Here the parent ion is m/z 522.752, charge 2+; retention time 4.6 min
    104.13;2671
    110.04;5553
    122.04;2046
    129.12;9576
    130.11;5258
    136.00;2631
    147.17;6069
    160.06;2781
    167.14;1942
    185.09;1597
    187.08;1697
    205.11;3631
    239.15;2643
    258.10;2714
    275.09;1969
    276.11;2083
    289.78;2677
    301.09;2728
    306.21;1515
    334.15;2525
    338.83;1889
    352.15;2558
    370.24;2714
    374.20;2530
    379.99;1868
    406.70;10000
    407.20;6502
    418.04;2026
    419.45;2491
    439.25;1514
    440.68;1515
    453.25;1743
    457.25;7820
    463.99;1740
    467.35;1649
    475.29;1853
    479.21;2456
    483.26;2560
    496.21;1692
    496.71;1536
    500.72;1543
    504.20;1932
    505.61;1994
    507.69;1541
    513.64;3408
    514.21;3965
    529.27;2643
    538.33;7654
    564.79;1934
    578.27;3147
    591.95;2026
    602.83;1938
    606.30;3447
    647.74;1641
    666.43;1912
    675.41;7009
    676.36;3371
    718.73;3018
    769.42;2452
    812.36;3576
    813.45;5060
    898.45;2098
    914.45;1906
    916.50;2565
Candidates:
#1 MTHHVYEK (prob. 99%)
Modifications: none | Molecular formula: C46H69N13O13S | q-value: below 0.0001 | Source protein: Carbamoyltransferase (Nmar_0127, A9A1Q6) | Position in protein: 285-292 | Observed mass: 1043.489 Da | Residues the ladder does not order: none
Identified fragments:
mz,ion
110.04,imm. H
129.12,y(1)-H2O
136.00,imm. Y
147.17,y(1)
205.11,a(2)
276.11,y(2)
352.15,b(3)-H2O
370.24,b(3)
406.70,y(6)++
439.25,y(3)
457.25,y(7)++
513.64,precursor-H2O++
538.33,y(4)
606.30,b(5)
675.41,y(5)
676.36,y(5) M+1
769.42,b(6)
812.36,y(6)
898.45,b(7)

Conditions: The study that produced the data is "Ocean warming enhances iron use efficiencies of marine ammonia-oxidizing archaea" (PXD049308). The material is from Nitrosopumilus maritimus SCM1. The sample: strain: SCM1; material: whole cells; medium: trace metal clean medium with 1 mM ammonia. Cleavage enzyme: trypsin. Measurements were performed with Orbitrap Fusion as the instrument. Low-resolution MS/MS; allow 0.5 m/z on fragment masses.